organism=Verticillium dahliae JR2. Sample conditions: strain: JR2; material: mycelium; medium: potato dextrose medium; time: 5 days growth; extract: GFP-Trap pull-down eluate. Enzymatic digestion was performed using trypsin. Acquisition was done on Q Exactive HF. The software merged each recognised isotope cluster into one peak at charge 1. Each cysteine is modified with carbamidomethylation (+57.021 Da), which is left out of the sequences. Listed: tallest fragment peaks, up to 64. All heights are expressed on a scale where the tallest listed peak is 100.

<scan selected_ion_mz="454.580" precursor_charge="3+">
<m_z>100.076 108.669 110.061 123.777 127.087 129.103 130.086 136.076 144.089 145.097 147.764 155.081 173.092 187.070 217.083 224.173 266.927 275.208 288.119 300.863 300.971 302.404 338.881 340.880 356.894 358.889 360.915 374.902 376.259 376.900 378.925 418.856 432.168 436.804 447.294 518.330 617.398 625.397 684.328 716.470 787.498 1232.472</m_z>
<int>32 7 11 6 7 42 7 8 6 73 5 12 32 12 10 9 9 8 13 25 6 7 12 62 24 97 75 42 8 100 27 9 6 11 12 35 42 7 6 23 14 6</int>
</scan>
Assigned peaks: 145.097 a2, 617.398 y6, 129.103 y1-H2O, 518.330 y5, 173.092 b2, 716.470 y7, 787.498 y8, 288.119 int TAD, 447.294 y4, 155.081 b2-H2O, 275.208 y2, 376.259 y3, 130.086 y1-NH3
Sequence: ATADSEAVVAATKK
Certainty: 0.99
Formula: C57H100N16O22
Calculated mass: 1360.7198 Da
Intensity explained: 33%
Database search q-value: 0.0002
Precursor neutral mass: 1360.718 Da
Residues whose order the peaks leave open: A1-T2, A3-E6